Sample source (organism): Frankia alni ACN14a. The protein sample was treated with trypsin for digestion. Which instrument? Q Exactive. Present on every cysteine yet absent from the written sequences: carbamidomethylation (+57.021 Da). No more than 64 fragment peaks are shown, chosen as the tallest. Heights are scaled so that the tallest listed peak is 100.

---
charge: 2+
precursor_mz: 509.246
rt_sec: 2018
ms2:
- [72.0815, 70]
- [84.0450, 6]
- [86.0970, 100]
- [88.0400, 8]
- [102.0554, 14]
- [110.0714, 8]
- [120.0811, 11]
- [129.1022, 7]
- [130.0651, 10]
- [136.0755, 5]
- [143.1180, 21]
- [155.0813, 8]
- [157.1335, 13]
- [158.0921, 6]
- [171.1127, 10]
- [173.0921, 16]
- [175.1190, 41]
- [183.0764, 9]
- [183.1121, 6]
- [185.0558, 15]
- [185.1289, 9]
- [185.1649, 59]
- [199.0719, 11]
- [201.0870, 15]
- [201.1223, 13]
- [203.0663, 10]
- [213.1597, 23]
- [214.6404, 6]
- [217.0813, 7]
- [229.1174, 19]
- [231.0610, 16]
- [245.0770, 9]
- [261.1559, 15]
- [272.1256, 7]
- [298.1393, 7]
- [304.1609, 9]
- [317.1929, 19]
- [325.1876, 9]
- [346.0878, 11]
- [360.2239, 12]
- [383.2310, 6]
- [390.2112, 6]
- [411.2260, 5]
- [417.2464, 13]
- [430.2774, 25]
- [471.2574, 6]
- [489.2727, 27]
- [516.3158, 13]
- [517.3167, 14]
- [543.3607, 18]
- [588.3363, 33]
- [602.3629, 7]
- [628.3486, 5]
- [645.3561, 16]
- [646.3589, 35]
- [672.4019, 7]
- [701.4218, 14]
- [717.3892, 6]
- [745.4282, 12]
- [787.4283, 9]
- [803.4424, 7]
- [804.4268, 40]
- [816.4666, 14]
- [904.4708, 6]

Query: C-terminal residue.
R = arginine.

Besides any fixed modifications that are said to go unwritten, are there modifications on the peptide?
None.

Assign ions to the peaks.
86.0970 [immonium L/I], 175.1190 [y1], 430.2774 [y4], 317.1929 [y3], 543.3607 [y5], 231.0610 [b2], 102.0554 [immonium E], 346.0878 [b3], 203.0663 [a2], 787.4283 [y7], 88.0400 [a1], 672.4019 [y6], 84.0450 [immonium E-H2O], 158.0921 [y1-NH3]

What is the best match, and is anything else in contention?
DDDELIAAR 0.99
Likely co-fragmented peptide: EAAVEVLER [z=2] - 201.0870 [b2], 272.1256 [b3], 304.1609 [y2], 417.2464 [y3], 516.3158 [y4], 645.3561 [y5]